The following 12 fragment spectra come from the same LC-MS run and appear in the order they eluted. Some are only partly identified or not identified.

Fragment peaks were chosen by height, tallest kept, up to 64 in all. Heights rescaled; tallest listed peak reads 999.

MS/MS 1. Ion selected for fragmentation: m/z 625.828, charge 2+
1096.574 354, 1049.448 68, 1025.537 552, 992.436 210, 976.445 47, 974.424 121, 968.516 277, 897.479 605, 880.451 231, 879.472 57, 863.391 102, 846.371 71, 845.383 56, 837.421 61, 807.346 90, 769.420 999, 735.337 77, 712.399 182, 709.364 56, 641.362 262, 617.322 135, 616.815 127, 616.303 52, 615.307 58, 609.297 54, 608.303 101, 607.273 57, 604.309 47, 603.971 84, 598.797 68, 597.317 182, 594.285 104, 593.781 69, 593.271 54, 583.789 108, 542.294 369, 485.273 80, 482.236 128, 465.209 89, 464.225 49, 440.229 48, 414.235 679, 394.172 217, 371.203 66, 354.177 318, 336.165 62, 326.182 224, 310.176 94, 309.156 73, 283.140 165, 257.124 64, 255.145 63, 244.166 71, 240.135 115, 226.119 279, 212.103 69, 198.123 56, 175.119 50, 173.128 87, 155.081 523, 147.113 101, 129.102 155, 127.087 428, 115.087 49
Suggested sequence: GPAGAQGAVGAP(ox)GPK
How sure: 0.75
Also possible: other (confidence 0.25)
Peaks accounted for: 127.087 (a2), 129.102 (y1-H2O), 147.113 (y1), 155.081 (b2), 198.123 (a3), 226.119 (b3), 244.166 (y2), 255.145 (a4), 257.124 (GAQ internal), 283.140 (b4), 326.182 (a5), 336.165 (b5-H2O), 354.177 (b5), 414.235 (y4), 464.225 (b6-H2O), 465.209 (b6-NH3), 482.236 (b6), 485.273 (y5), 542.294 (y6), 593.271 (b8-NH3), 597.317 (y14++), 641.362 (y7), 709.364 (b9), 712.399 (y8), 769.420 (y9), 837.421 (b11), 880.451 (y10-NH3), 897.479 (y10), 968.516 (y11), 1025.537 (y12), 1096.574 (y13)

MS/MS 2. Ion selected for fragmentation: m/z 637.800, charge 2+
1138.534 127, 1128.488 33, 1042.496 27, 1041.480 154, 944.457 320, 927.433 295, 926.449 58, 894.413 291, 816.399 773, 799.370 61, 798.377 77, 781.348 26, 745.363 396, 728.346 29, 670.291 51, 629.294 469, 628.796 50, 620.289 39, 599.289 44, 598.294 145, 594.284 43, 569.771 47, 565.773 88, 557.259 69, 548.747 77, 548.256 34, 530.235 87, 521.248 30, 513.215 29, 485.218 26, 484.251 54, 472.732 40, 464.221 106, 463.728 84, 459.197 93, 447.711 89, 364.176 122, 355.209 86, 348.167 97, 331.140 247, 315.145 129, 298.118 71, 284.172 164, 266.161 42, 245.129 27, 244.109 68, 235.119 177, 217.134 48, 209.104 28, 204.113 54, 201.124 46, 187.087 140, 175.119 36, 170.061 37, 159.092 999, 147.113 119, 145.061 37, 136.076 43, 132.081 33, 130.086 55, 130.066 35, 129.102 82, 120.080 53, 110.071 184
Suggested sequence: SGWQAFNEAHK
How sure: 0.99
Also possible: none in contention
Molecular formula: C57H79N17O17
Cleavages seen: 10 of 10
Peaks accounted for: 110.071 (immonium H), 120.080 (immonium F), 129.102 (y1-H2O), 130.086 (y1-NH3), 145.061 (b2), 147.113 (y1), 159.092 (immonium W), 209.104 (AH internal), 244.109 (GW internal), 266.161 (y2-H2O), 284.172 (y2), 315.145 (WQ internal), 331.140 (b3), 355.209 (y3), 364.176 (y6-H2O++), 459.197 (b4), 463.728 (y8-H2O++), 464.221 (y8-NH3++), 472.732 (y8++), 484.251 (y4), 530.235 (b5), 557.259 (y9-NH3++), 565.773 (y9++), 594.284 (y10++), 598.294 (y5), 628.796 (prec-H2O++), 745.363 (y6), 799.370 (y7-NH3), 816.399 (y7), 926.449 (y8-H2O), 927.433 (y8-NH3), 944.457 (y8), 1128.488 (b10)

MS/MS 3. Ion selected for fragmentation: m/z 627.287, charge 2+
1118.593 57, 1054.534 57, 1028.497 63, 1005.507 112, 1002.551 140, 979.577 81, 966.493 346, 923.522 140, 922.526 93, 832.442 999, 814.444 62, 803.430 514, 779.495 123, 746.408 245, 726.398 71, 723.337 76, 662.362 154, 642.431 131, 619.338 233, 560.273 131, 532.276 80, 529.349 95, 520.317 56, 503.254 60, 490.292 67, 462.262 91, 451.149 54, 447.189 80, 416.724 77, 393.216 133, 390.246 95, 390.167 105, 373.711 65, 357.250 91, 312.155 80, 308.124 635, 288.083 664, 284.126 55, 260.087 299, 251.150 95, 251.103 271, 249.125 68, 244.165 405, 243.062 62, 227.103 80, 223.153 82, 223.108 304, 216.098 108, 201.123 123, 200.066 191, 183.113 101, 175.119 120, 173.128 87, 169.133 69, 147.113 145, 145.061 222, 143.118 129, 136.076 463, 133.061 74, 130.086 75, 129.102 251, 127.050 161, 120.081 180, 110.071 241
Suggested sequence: (cam)-DDYGPEYLPK
How sure: 0.60
Also possible: DD(cam)YGPEYLPK (confidence 0.05); D(cam)DYGPEYLPK (confidence 0.05); other (confidence 0.30)
These differ only in where the modification sits.
Peaks accounted for for the first candidate: 129.102 (y1-H2O), 130.086 (y1-NH3), 136.076 (immonium Y), 145.061 (a1), 147.113 (y1), 244.165 (y2), 260.087 (a2), 284.126 (GPE internal), 288.083 (b2), 357.250 (y3), 373.711 (y6++), 390.167 (PEY internal), 393.216 (y7-H2O++), 447.189 (YGPE internal), 451.149 (b3), 503.254 (PEYL internal), 520.317 (y4), 746.408 (y6), 803.430 (y7), 966.493 (y8)

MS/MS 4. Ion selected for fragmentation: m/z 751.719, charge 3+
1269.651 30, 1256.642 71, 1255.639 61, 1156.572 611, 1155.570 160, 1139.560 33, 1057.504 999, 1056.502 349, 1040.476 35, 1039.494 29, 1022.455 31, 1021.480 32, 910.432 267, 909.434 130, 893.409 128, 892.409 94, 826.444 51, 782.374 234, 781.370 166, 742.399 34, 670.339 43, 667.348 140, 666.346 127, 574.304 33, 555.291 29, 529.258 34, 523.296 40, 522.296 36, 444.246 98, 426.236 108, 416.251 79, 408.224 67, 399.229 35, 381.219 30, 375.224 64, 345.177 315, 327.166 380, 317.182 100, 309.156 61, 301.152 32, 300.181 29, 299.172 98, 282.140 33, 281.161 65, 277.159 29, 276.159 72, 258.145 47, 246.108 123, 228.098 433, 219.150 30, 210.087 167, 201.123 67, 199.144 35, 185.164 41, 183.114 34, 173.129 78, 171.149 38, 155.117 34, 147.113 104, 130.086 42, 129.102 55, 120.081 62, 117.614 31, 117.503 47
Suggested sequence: VLNSVEGEGVSDAAVSLN(deam)NHIK
How sure: 0.20
Also possible: VLNSVEGEGVSDAAVSLNN(deam)HIK (confidence 0.20); GRPITMYIPSNIQNYEDLK selected as M+1 (confidence 0.20); other (confidence 0.40)
Peaks accounted for for the first candidate: 129.102 (y1-H2O), 130.086 (y1-NH3), 147.113 (y1), 185.164 (a2), 826.444 (y7), 1269.651 (y12)

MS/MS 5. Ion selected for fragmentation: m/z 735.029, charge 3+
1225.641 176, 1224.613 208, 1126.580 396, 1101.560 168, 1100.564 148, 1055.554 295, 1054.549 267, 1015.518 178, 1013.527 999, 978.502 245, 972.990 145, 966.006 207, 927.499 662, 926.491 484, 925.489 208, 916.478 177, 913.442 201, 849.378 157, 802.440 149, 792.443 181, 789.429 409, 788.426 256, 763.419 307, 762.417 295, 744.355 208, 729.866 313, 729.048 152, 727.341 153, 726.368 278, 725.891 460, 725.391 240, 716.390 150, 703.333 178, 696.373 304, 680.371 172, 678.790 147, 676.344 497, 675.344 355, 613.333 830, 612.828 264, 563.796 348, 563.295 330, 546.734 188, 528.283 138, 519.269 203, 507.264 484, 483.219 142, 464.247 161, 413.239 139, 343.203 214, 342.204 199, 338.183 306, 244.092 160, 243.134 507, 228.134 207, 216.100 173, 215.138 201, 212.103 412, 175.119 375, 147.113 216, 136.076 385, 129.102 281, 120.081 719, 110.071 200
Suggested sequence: NEGTVTAAPNFSPNGDAAVLEK selected as M+1
How sure: 0.90
Also possible: none in contention
Molecular formula: C94H148N26O35
Cleavages seen: 7 of 21
Peaks accounted for: 120.081 (immonium F), 129.102 (y1-H2O), 147.113 (y1), 216.100 (a2), 244.092 (b2), 342.204 (VLE internal), 413.239 (AVLE internal), 483.219 (b5-H2O), 507.264 (y10++), 729.866 (y14++), 744.355 (b8), 802.440 (y8), 916.478 (y9), 1013.527 (y10), 1100.564 (y11), 1101.560 (y11 iso1)

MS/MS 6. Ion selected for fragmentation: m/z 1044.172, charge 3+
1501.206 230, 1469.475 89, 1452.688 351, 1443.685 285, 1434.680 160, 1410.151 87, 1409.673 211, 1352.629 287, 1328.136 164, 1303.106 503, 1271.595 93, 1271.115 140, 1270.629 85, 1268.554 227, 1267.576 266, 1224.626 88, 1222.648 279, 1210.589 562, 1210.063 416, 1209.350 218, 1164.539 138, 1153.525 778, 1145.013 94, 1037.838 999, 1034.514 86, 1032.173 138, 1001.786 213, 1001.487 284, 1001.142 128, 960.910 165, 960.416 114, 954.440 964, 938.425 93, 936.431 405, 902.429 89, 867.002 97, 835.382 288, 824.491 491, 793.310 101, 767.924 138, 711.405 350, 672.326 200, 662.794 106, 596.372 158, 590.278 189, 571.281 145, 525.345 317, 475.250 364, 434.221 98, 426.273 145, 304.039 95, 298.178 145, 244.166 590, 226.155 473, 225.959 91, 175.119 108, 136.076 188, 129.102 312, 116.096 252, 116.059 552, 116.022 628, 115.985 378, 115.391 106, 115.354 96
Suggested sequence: KPSLVADLPWDGVRPQSPSYSGSDDSGSPK selected as M+1
How sure: 0.90
Also possible: none in contention
Molecular formula: C136H209N37O48
Cleavages seen: 12 of 29
Peaks accounted for: 129.102 (y1-H2O), 136.076 (immonium Y), 226.155 (b2), 244.166 (y2), 298.178 (PSL internal), 426.273 (b4), 475.250 (y5), 525.345 (b5), 590.278 (y6), 596.372 (b6), 711.405 (b7), 767.924 (b14++), 824.491 (b8), 954.440 (y19++), 1001.142 (y29+++), 1037.838 (prec-H2O+++), 1145.013 (y22-NH3++), 1153.525 (y22++), 1210.063 (y23++), 1222.648 (b11), 1267.576 (y24++), 1270.629 (b24++), 1303.106 (y25++), 1328.136 (b25++), 1352.629 (y26++), 1434.680 (b28-H2O++), 1443.685 (b28++), 1452.688 (y28++), 1501.206 (y29++)

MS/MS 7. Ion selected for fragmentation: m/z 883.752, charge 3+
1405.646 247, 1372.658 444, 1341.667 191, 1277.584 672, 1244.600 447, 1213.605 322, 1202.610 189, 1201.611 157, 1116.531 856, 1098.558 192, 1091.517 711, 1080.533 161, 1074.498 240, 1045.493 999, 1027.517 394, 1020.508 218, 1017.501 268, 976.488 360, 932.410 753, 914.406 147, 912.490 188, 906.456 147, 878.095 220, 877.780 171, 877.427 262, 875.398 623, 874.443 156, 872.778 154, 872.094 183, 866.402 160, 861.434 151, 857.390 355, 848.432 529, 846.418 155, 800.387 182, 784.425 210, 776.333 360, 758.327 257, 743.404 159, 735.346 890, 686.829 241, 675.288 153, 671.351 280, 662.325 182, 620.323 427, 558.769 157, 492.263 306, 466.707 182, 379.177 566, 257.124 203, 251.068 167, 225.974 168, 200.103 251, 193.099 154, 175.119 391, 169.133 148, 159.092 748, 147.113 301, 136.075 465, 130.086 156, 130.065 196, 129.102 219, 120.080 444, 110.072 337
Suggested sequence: (cam)-YTEHSTVGLAQQWDQLDQLGM(ox)R
How sure: 0.35
Also possible: YTEH(cam)STVGLAQQWDQLDQLGM(ox)R (confidence 0.25); YTE(cam)HSTVGLAQQWDQLDQLGM(ox)R (confidence 0.05); other (confidence 0.35)
These differ only in where the modification sits.
Peaks accounted for for the first candidate: 110.072 (immonium H), 136.075 (immonium Y), 159.092 (immonium W), 175.119 (y1), 193.099 (a1), 200.103 (AQ internal), 257.124 (QQ internal), 379.177 (y3), 466.707 (b8++), 492.263 (y4), 558.769 (b10++), 620.323 (y5), 671.351 (y6-CH4SO), 686.829 (b12++), 735.346 (y6), 776.333 (b6), 848.432 (y7), 857.390 (b7-H2O), 875.398 (b7), 912.490 (y8-CH4SO), 914.406 (b8-H2O), 932.410 (b8), 976.488 (y8), 1017.501 (a9), 1027.517 (y9-CH4SO), 1045.493 (b9), 1074.498 (y9-NH3), 1091.517 (y9), 1116.531 (b10), 1213.605 (y10-CH4SO), 1244.600 (b11), 1277.584 (y10), 1372.658 (b12), 1405.646 (y11)

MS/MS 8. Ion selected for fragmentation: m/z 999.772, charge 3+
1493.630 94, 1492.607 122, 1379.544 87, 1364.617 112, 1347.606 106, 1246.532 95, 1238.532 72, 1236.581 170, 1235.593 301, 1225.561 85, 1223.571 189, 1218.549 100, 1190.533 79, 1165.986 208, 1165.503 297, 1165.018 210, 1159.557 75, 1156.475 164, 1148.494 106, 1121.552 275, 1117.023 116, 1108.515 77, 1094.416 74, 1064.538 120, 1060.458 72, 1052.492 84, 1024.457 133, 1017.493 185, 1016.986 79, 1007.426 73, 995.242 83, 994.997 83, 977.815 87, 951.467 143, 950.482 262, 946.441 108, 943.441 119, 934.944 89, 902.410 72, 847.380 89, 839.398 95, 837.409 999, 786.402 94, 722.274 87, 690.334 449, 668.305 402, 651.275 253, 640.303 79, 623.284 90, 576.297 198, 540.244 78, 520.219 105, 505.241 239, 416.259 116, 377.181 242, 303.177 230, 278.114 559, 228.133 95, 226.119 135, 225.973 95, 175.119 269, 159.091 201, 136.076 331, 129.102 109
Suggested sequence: YNVQYPQMYSDDQENGNIFNC(cam)IQR selected as M+1
How sure: 0.98
Also possible: none in contention
Molecular formula: C128H186N36O44S2
Cleavages seen: 15 of 23
Peaks accounted for: 136.076 (immonium Y), 175.119 (y1), 226.119 (PQ internal), 228.133 (VQ internal), 278.114 (b2), 303.177 (y2), 377.181 (b3), 416.259 (y3), 505.241 (b4), 520.219 (YPQM internal), 576.297 (y4), 651.275 (b5-NH3), 668.305 (b5), 690.334 (y5), 837.409 (y6), 950.482 (y7), 1007.426 (b8-NH3), 1024.457 (b8), 1064.538 (y8), 1121.552 (y9), 1235.593 (y10), 1246.532 (y20++), 1347.606 (y11-NH3)

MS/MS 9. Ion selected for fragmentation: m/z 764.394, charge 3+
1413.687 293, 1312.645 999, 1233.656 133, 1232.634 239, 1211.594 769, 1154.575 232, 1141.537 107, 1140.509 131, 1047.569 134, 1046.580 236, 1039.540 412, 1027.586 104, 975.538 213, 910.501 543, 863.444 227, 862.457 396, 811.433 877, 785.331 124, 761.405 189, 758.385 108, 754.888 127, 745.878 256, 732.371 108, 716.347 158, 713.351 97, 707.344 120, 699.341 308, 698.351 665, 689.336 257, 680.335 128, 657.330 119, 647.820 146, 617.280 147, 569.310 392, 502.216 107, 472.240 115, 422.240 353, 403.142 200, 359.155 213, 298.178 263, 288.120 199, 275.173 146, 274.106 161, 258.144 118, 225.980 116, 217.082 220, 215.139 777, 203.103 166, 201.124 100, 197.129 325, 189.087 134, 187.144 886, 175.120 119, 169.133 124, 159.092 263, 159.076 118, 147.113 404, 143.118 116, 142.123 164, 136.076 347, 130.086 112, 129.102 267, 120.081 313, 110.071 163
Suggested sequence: SEAALSTALSQN(deam)AALTSELADVK
How sure: 0.85
Also possible: other (confidence 0.15)
Molecular formula: C96H163N25O39
Cleavages seen: 10 of 22
Peaks accounted for: 129.102 (y1-H2O), 130.086 (y1-NH3), 147.113 (y1), 189.087 (a2), 217.082 (b2), 288.120 (b3), 359.155 (b4), 472.240 (b5), 713.351 (b8-H2O), 758.385 (prec-H2O+++), 761.405 (y7), 862.457 (y8), 975.538 (y9), 1046.580 (y10), 1232.634 (y12)

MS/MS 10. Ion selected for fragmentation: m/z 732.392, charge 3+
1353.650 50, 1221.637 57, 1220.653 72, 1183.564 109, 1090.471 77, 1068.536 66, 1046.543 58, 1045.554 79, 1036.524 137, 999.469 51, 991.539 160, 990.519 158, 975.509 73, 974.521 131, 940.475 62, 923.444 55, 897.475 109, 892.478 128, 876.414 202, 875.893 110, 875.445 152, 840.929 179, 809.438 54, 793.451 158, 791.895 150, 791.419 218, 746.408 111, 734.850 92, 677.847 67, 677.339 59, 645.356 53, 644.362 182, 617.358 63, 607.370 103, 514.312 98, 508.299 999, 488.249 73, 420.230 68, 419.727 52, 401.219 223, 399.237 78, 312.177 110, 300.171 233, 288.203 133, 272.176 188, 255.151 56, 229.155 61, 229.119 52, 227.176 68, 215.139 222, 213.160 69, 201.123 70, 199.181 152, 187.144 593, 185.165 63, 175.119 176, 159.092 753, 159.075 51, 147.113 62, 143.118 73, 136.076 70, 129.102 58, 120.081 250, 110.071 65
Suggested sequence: TLWLVLDGIDQM(ox)WVPVHR selected as M+1
How sure: 0.95
Also possible: none in contention
Molecular formula: C102H156N26O26S
Cleavages seen: 13 of 17
Peaks accounted for: 110.071 (immonium H), 159.092 (immonium W), 175.119 (y1), 185.165 (LV-CO internal), 187.144 (a2), 201.123 (LD-CO internal), 213.160 (LV internal), 215.139 (b2), 229.119 (LD internal), 272.176 (LW-CO internal), 300.171 (LW internal), 312.177 (y2), 399.237 (WLV internal), 401.219 (b3), 508.299 (y4), 514.312 (b4), 607.370 (y5), 677.339 (y11++), 734.850 (y12++), 793.451 (y6), 840.929 (y14++), 897.475 (y15++), 923.444 (y7-NH3), 940.475 (y7), 990.519 (y16++), 1068.536 (y8), 1183.564 (y9), 1353.650 (y11)

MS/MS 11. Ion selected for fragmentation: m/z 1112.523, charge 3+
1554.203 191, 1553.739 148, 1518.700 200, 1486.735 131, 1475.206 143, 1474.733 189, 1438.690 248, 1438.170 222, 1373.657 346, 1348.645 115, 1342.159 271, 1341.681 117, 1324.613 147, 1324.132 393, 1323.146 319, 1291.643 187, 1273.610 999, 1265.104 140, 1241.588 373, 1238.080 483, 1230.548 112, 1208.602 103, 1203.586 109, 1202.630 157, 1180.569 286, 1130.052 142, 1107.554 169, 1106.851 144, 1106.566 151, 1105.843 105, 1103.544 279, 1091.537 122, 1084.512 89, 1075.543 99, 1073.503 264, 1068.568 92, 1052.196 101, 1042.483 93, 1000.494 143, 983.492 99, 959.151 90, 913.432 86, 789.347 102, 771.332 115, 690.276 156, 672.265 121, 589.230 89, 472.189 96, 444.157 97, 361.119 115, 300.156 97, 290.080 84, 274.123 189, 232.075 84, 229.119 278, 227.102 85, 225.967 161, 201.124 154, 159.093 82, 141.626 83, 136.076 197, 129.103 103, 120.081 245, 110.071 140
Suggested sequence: VEAC(cam)ETVADTLFNTVWTLGC(cam)RPYM(ox)NSQR selected as M+1
How sure: 0.85
Also possible: other (confidence 0.15)
Molecular formula: C142H220N40O47S3
Cleavages seen: 10 of 27
Peaks accounted for: 120.081 (immonium F), 136.076 (immonium Y), 159.093 (immonium W), 201.124 (a2), 229.119 (b2), 232.075 (AC(cam) internal), 290.080 (C(cam)E internal), 300.156 (b3), 361.119 (EAC(cam) internal), 589.230 (b5), 672.265 (b6-H2O), 690.276 (b6), 771.332 (b7-H2O), 789.347 (b7), 1073.503 (y17++), 1130.052 (y18++), 1180.569 (y19++), 1203.586 (b21-H2O++), 1238.080 (y20++), 1265.104 (y21-NH3++), 1273.610 (y21++), 1323.146 (y22++), 1373.657 (y23++), 1438.170 (y24++), 1553.739 (y26++)

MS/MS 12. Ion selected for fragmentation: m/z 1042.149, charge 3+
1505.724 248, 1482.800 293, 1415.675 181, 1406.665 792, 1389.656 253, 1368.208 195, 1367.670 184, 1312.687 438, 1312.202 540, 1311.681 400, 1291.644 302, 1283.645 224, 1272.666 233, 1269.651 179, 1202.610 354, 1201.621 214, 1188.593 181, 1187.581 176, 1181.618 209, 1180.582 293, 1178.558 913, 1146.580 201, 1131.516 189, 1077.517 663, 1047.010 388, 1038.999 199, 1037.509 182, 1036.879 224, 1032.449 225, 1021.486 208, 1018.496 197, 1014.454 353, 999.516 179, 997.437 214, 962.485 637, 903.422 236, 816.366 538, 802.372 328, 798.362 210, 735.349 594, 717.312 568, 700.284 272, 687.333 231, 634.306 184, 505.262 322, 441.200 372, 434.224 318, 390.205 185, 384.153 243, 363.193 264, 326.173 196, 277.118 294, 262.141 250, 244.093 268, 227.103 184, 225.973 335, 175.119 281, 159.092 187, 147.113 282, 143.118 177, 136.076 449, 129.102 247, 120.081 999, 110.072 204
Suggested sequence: NESASEVVSEPLDDFVDLTN(deam)NITEAATDK
How sure: 0.95
Also possible: none in contention
Molecular formula: C131H206N32O56
Cleavages seen: 18 of 28
Peaks accounted for: 120.081 (immonium F), 129.102 (y1-H2O), 147.113 (y1), 227.103 (EP internal), 244.093 (b2), 262.141 (y2), 326.173 (PLD internal), 363.193 (y3), 384.153 (b4-H2O), 434.224 (y4), 441.200 (PLDD internal), 505.262 (y5), 634.306 (y6), 687.333 (PLDDFV internal), 700.284 (b7-NH3), 717.312 (b7), 735.349 (y7), 798.362 (b8-H2O), 816.366 (b8), 903.422 (b9), 962.485 (y9), 1014.454 (b10-H2O), 1032.449 (b10), 1047.010 (y19++), 1077.517 (y10), 1178.558 (y11), 1291.644 (y12), 1389.656 (y13-NH3), 1406.665 (y13), 1505.724 (y14)

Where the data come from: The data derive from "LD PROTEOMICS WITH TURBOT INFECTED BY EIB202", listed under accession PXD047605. Species sampled: Scophthalmus maximus. Sample details: material: liver lipid droplets; time: 48 hours post-injection; treatment: PBS injection (control). Digestion was done with trypsin. Acquisition details: instrument Q Exactive HF, fragmentation HCD.